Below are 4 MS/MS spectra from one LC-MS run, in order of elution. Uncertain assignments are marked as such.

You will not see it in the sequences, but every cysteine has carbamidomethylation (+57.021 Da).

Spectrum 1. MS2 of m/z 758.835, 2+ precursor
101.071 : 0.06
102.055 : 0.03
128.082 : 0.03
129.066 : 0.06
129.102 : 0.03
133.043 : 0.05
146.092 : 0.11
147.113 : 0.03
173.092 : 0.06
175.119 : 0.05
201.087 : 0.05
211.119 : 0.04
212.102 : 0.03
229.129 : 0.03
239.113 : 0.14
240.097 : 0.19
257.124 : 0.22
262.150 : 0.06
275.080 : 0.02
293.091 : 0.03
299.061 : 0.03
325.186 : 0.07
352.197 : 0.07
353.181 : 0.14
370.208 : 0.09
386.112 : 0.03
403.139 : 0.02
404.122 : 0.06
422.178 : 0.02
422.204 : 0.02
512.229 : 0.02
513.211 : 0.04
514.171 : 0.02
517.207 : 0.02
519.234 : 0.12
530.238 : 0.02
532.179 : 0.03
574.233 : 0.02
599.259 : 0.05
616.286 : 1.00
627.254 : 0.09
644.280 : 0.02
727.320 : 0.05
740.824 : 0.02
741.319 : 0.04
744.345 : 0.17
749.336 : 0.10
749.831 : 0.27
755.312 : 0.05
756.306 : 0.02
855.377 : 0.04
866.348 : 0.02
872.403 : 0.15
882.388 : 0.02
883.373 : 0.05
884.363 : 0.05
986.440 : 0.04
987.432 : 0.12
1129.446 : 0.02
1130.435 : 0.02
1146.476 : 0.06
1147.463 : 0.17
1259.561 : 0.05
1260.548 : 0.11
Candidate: QQICN[Deamidated]QQPPCSR
Estimated probability: 95%
Other candidates: QQICNQ[Deamidated]QPPCSR, 5%
Same sequence; the site is what is uncertain.
Backbone bonds with an ion: 10 of 11
Protein match: Zinc finger CCCH-type antiviral protein 1 (ZC3HAV1, Q7Z2W4)
Location: 159-170
Assigned peaks (first sequence):
101.071 : 0.06 <a1>
102.055 : 0.03 <n/a>
128.082 : 0.03 <n/a>
129.066 : 0.06 <n/a>
129.102 : 0.03 <n/a>
133.043 : 0.05 <imm. C(cam)>
146.092 : 0.11 <n/a>
147.113 : 0.03 <n/a>
173.092 : 0.06 <n/a>
175.119 : 0.05 <y1>
201.087 : 0.05 <n/a>
211.119 : 0.04 <n/a>
212.102 : 0.03 <n/a>
229.129 : 0.03 <a2>
239.113 : 0.14 <b2-H2O>
240.097 : 0.19 <b2-NH3>
257.124 : 0.22 <b2>
262.150 : 0.06 <y2>
275.080 : 0.02 <n/a>
293.091 : 0.03 <n/a>
299.061 : 0.03 <n/a>
325.186 : 0.07 <n/a>
352.197 : 0.07 <b3-H2O>
353.181 : 0.14 <b3-NH3>
370.208 : 0.09 <b3>
386.112 : 0.03 <n/a>
403.139 : 0.02 <n/a>
404.122 : 0.06 <internal-CN[Deamidated]Q>
422.178 : 0.02 <y3>
422.204 : 0.02 <n/a>
512.229 : 0.02 <b4-H2O>
513.211 : 0.04 <b4-NH3>
514.171 : 0.02 <n/a>
517.207 : 0.02 <internal-QICN[Deamidated]>
519.234 : 0.12 <y4>
530.238 : 0.02 <b4>
532.179 : 0.03 <internal-CN[Deamidated]QQ>
574.233 : 0.02 <y9^2+>
599.259 : 0.05 <y5-NH3>
616.286 : 1.00 <y5>
627.254 : 0.09 <b5-H2O>
644.280 : 0.02 <n/a>
727.320 : 0.05 <y6-NH3>
740.824 : 0.02 <n/a>
741.319 : 0.04 <n/a>
744.345 : 0.17 <y6>
749.336 : 0.10 <n/a>
749.831 : 0.27 <prec-H2O^2+>
755.312 : 0.05 <b6-H2O>
756.306 : 0.02 <n/a>
855.377 : 0.04 <y7-NH3>
866.348 : 0.02 <n/a>
872.403 : 0.15 <y7>
882.388 : 0.02 <n/a>
883.373 : 0.05 <b7-H2O>
884.363 : 0.05 <b7-NH3>
986.440 : 0.04 <n/a>
987.432 : 0.12 <y8>
1129.446 : 0.02 <y9-H2O>
1130.435 : 0.02 <y9-NH3>
1146.476 : 0.06 <n/a>
1147.463 : 0.17 <y9>
1259.561 : 0.05 <n/a>
1260.548 : 0.11 <y10>

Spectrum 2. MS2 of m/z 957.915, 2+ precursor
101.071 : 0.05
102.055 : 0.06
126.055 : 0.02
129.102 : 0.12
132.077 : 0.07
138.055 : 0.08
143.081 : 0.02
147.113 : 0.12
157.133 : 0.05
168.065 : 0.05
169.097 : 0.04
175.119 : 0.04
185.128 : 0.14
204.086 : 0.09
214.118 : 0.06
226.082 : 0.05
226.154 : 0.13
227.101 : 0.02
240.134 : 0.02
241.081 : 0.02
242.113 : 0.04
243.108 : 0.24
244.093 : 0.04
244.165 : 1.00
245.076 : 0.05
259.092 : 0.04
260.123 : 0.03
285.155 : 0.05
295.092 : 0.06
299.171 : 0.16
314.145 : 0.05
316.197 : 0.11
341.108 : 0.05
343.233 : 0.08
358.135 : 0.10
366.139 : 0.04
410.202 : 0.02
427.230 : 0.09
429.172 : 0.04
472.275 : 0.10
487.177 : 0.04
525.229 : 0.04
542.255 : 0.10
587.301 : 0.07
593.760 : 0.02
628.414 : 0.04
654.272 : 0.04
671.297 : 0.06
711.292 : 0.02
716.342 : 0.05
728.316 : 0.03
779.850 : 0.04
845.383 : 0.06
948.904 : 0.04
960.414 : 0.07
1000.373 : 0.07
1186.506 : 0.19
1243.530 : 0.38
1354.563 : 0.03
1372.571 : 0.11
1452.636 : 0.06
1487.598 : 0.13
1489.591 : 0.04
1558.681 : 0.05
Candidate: LANQDEGPEDEEDEVPK with an M+1 precursor
Estimated probability: 90%
Backbone bonds with an ion: 14 of 16
Protein match: Coiled-coil and C2 domain-containing protein 1A (CC2D1A, Q6P1N0)
Location: 435-451
Assigned peaks:
101.071 : 0.05 <imm. Q>
102.055 : 0.06 <imm. E>
126.055 : 0.02 <n/a>
129.102 : 0.12 <y1-H2O>
132.077 : 0.07 <n/a>
138.055 : 0.08 <n/a>
143.081 : 0.02 <n/a>
147.113 : 0.12 <y1>
157.133 : 0.05 <a2>
168.065 : 0.05 <n/a>
169.097 : 0.04 <n/a>
175.119 : 0.04 <n/a>
185.128 : 0.14 <b2>
204.086 : 0.09 <n/a>
214.118 : 0.06 <n/a>
226.082 : 0.05 <n/a>
226.154 : 0.13 <y2-H2O>
227.101 : 0.02 <internal-PE>
240.134 : 0.02 <n/a>
241.081 : 0.02 <internal-EE-H2O>
242.113 : 0.04 <n/a>
243.108 : 0.24 <internal-NQ>
244.093 : 0.04 <internal-QD>
244.165 : 1.00 <y2>
245.076 : 0.05 <internal-DE>
259.092 : 0.04 <internal-EE>
260.123 : 0.03 <n/a>
285.155 : 0.05 <n/a>
295.092 : 0.06 <n/a>
299.171 : 0.16 <b3>
314.145 : 0.05 <internal-ANQ>
316.197 : 0.11 <n/a>
341.108 : 0.05 <n/a>
343.233 : 0.08 <y3>
358.135 : 0.10 <internal-NQD>
366.139 : 0.04 <n/a>
410.202 : 0.02 <b4-NH3>
427.230 : 0.09 <b4>
429.172 : 0.04 <internal-ANQD>
472.275 : 0.10 <y4>
487.177 : 0.04 <internal-NQDE>
525.229 : 0.04 <b5-NH3>
542.255 : 0.10 <b5>
587.301 : 0.07 <y5>
593.760 : 0.02 <y10^2+>
628.414 : 0.04 <n/a>
654.272 : 0.04 <b6-NH3>
671.297 : 0.06 <b6>
711.292 : 0.02 <b7-NH3>
716.342 : 0.05 <y6>
728.316 : 0.03 <b7>
779.850 : 0.04 <n/a>
845.383 : 0.06 <y7>
948.904 : 0.04 <prec-NH3^2+>
960.414 : 0.07 <y8>
1000.373 : 0.07 <n/a>
1186.506 : 0.19 <y10>
1243.530 : 0.38 <y11>
1354.563 : 0.03 <y12-H2O>
1372.571 : 0.11 <y12>
1452.636 : 0.06 <n/a>
1487.598 : 0.13 <y13>
1489.591 : 0.04 <n/a>
1558.681 : 0.05 <n/a>

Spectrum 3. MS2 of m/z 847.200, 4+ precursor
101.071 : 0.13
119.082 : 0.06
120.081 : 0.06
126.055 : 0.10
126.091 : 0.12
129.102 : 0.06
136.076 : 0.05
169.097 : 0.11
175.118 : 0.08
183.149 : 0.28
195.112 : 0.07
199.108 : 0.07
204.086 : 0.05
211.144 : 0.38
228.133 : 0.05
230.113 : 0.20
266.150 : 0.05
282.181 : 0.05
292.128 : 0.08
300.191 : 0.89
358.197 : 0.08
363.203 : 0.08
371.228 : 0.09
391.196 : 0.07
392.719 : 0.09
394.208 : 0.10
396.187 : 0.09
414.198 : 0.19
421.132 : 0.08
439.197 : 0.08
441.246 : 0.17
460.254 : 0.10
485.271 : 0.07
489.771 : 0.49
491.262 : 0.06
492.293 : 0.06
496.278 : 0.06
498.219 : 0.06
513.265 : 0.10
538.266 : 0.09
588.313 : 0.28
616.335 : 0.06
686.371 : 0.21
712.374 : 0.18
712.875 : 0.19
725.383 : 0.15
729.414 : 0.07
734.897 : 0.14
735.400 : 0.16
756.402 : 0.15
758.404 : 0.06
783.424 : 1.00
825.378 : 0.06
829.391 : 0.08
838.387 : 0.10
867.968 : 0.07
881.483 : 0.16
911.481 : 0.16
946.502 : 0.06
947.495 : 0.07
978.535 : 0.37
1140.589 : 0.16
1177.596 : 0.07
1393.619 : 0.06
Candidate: [Acetyl]-TQPPTTVSTGKPTSQVPAPPPPAQPPPAAVEAAR
Estimated probability: 75%
Other candidates: TQPPTTVSTGK[Acetyl]PTSQVPAPPPPAQPPPAAVEAAR, 15%
Same sequence; the site is what is uncertain.
Protein match: CREB-binding protein (CREBBP, Q92793)
Location: 1927-1960
Assigned peaks (first sequence):
101.071 : 0.13 <imm. Q>
119.082 : 0.06 <n/a>
120.081 : 0.06 <n/a>
126.055 : 0.10 <n/a>
126.091 : 0.12 <n/a>
129.102 : 0.06 <n/a>
136.076 : 0.05 <n/a>
169.097 : 0.11 <n/a>
175.118 : 0.08 <y1>
183.149 : 0.28 <n/a>
195.112 : 0.07 <n/a>
199.108 : 0.07 <n/a>
204.086 : 0.05 <n/a>
211.144 : 0.38 <n/a>
228.133 : 0.05 <n/a>
230.113 : 0.20 <n/a>
266.150 : 0.05 <internal-PAP>
282.181 : 0.05 <n/a>
292.128 : 0.08 <n/a>
300.191 : 0.89 <n/a>
358.197 : 0.08 <n/a>
363.203 : 0.08 <internal-PAPP>
371.228 : 0.09 <n/a>
391.196 : 0.07 <n/a>
392.719 : 0.09 <y8^2+>
394.208 : 0.10 <internal-PPAQ>
396.187 : 0.09 <n/a>
414.198 : 0.19 <internal-PTSQ>
421.132 : 0.08 <n/a>
439.197 : 0.08 <n/a>
441.246 : 0.17 <y9^2+>
460.254 : 0.10 <internal-PAPPP>
485.271 : 0.07 <n/a>
489.771 : 0.49 <y10^2+>
491.262 : 0.06 <internal-PPPAQ>
492.293 : 0.06 <n/a>
496.278 : 0.06 <internal-PPTTV>
498.219 : 0.06 <n/a>
513.265 : 0.10 <internal-PTSQV>
538.266 : 0.09 <n/a>
588.313 : 0.28 <internal-PPPPAQ>
616.335 : 0.06 <y6>
686.371 : 0.21 <y14^2+>
712.374 : 0.18 <n/a>
712.875 : 0.19 <n/a>
725.383 : 0.15 <n/a>
729.414 : 0.07 <n/a>
734.897 : 0.14 <y15^2+>
735.400 : 0.16 <y15^2+ M+1>
756.402 : 0.15 <n/a>
758.404 : 0.06 <n/a>
783.424 : 1.00 <y16^2+>
825.378 : 0.06 <n/a>
829.391 : 0.08 <n/a>
838.387 : 0.10 <n/a>
867.968 : 0.07 <n/a>
881.483 : 0.16 <y9>
911.481 : 0.16 <n/a>
946.502 : 0.06 <n/a>
947.495 : 0.07 <n/a>
978.535 : 0.37 <y10>
1140.589 : 0.16 <b11>
1177.596 : 0.07 <n/a>
1393.619 : 0.06 <n/a>

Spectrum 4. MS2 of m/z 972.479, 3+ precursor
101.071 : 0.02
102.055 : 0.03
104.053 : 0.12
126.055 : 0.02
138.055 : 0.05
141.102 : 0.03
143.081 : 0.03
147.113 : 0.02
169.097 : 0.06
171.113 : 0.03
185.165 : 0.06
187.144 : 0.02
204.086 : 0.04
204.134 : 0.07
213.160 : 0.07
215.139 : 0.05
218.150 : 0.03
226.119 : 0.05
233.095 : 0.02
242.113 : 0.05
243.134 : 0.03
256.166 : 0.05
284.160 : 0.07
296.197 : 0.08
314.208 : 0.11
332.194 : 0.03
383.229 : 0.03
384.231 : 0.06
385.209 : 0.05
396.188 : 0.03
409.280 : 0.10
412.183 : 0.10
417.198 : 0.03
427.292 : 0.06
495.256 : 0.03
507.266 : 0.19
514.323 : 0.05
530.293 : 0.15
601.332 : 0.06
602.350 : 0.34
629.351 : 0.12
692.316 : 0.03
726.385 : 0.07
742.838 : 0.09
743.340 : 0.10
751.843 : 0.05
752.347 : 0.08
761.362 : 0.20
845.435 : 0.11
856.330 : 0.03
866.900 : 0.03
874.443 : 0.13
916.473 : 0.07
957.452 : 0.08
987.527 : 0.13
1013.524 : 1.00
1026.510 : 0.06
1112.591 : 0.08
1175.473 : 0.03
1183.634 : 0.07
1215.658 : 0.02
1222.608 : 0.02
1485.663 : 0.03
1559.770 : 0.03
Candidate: IVTISDPN[Deamidated]NAGCSATMVAVPAGADPSTVAK
Estimated probability: 45%
Other candidates: IVTISDPNN[Deamidated]AGCSATMVAVPAGADPSTVAK, 40%
Same sequence; the site is what is uncertain.
Protein match: AT-rich interactive domain-containing protein 2 (ARID2, Q68CP9)
Location: 1538-1567
Assigned peaks (first sequence):
101.071 : 0.02 <n/a>
102.055 : 0.03 <n/a>
104.053 : 0.12 <imm. M>
126.055 : 0.02 <n/a>
138.055 : 0.05 <n/a>
141.102 : 0.03 <internal-PA-CO>
143.081 : 0.03 <n/a>
147.113 : 0.02 <y1>
169.097 : 0.06 <internal-PA>
171.113 : 0.03 <internal-VA>
185.165 : 0.06 <a2>
187.144 : 0.02 <internal-TI-CO>
204.086 : 0.04 <n/a>
204.134 : 0.07 <n/a>
213.160 : 0.07 <b2>
215.139 : 0.05 <internal-TI>
218.150 : 0.03 <y2>
226.119 : 0.05 <internal-PAG>
233.095 : 0.02 <internal-TM>
242.113 : 0.05 <n/a>
243.134 : 0.03 <n/a>
256.166 : 0.05 <n/a>
284.160 : 0.07 <n/a>
296.197 : 0.08 <b3-H2O>
314.208 : 0.11 <b3>
332.194 : 0.03 <n/a>
383.229 : 0.03 <n/a>
384.231 : 0.06 <n/a>
385.209 : 0.05 <internal-PSTV>
396.188 : 0.03 <n/a>
409.280 : 0.10 <b4-H2O>
412.183 : 0.10 <internal-PAGAD>
417.198 : 0.03 <internal-TISD>
427.292 : 0.06 <b4>
495.256 : 0.03 <n/a>
507.266 : 0.19 <y11^2+>
514.323 : 0.05 <b5>
530.293 : 0.15 <n/a>
601.332 : 0.06 <n/a>
602.350 : 0.34 <y6>
629.351 : 0.12 <b6>
692.316 : 0.03 <n/a>
726.385 : 0.07 <n/a>
742.838 : 0.09 <n/a>
743.340 : 0.10 <n/a>
751.843 : 0.05 <n/a>
752.347 : 0.08 <n/a>
761.362 : 0.20 <n/a>
845.435 : 0.11 <y9>
856.330 : 0.03 <n/a>
866.900 : 0.03 <n/a>
874.443 : 0.13 <n/a>
916.473 : 0.07 <y10>
957.452 : 0.08 <n/a>
987.527 : 0.13 <n/a>
1013.524 : 1.00 <y11>
1026.510 : 0.06 <b10>
1112.591 : 0.08 <y12>
1175.473 : 0.03 <n/a>
1183.634 : 0.07 <y13>
1215.658 : 0.02 <n/a>
1222.608 : 0.02 <n/a>
1485.663 : 0.03 <b15-NH3>
1559.770 : 0.03 <n/a>

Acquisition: The sample is from Homo sapiens. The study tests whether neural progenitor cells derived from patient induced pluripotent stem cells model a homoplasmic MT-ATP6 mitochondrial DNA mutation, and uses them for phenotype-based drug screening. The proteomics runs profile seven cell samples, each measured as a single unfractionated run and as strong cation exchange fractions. Sample conditions: method: strong cation exchange fractionation; extract: strong cation exchange peptide fraction; fraction: SCX fraction 2. Enzyme used for proteolysis: trypsin. Fragmented by HCD.